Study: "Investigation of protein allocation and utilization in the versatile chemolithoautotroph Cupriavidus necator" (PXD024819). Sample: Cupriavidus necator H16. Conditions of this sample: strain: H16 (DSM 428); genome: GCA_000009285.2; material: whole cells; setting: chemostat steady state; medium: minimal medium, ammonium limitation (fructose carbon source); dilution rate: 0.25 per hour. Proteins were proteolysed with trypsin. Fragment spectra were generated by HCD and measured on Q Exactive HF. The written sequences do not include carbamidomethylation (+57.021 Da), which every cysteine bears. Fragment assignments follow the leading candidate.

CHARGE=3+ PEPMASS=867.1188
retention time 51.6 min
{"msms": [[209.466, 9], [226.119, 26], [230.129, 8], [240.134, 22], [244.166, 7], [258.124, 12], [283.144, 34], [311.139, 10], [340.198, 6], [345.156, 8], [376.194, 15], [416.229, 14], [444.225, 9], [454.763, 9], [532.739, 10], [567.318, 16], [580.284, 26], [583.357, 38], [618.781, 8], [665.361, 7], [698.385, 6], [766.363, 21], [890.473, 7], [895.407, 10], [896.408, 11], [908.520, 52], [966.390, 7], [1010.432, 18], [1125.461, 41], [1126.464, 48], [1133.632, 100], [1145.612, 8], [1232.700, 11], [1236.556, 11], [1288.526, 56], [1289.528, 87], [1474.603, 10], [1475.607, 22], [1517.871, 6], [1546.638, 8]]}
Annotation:
244.17: y2
583.36: y5
698.39: y6
908.52: y8
454.76: y8²⁺
1133.63: y10
567.32: y10²⁺
1232.70: y11
1517.87: y14
311.14: b2
966.39: b8-NH3
1236.56: b11-H2O
283.14: a2
340.20: int PNK
665.36: int PIDPNK
Candidates, best first:
* YFNDDNLTVATLVPQPIDPNKPK | 90%
Molecular formula: C118H183N29O37
Mass error: +0.6 ppm
Intensity explained: 38%
Taxon: Cupriavidus necator
Stretches of unproven order: Y1-F2, N3-V9, A10-L12, P14-Q15, P16-I17, P19-K21, P22-K23